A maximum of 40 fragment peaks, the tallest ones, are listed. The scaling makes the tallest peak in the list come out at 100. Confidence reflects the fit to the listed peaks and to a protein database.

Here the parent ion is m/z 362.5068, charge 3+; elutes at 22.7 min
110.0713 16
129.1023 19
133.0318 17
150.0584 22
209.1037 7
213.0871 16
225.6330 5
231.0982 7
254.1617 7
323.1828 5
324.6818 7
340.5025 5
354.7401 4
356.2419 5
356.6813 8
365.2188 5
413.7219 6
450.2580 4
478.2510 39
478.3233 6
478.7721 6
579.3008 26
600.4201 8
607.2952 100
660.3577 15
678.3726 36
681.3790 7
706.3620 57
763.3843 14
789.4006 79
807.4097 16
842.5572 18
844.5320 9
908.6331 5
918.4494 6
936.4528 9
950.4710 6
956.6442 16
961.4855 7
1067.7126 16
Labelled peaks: 150.0584 y1, 478.2510 b4, 607.2952 b5, 706.3620 b6, 807.4097 b7, 936.4528 b8, 323.1828 b3-H2O, 789.4006 b7-H2O, 918.4494 b8-H2O, 450.2580 a4, 579.3008 a5, 678.3726 a6, 213.0871 internal TE-H2O, 231.0982 internal TE, 254.1617 internal PR, 110.0713 H immonium
Leading candidate: SPRHEVTEM [99%]
Precursor error: +1.3 ppm
Bonds covered: 5 of 8
Stretches of unproven order: S1-H4

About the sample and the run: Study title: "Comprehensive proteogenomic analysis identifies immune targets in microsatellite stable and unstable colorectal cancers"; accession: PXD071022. Sampled organism(s): Homo sapiens. Conditions of this sample: material: primary tumor tissue (colon); clinical group: colorectal adenocarcinoma; extract: HLA class I peptides (W6/32 immunoprecipitation). There was no protease digestion in this experiment. Acquisition was done on Orbitrap Ascend.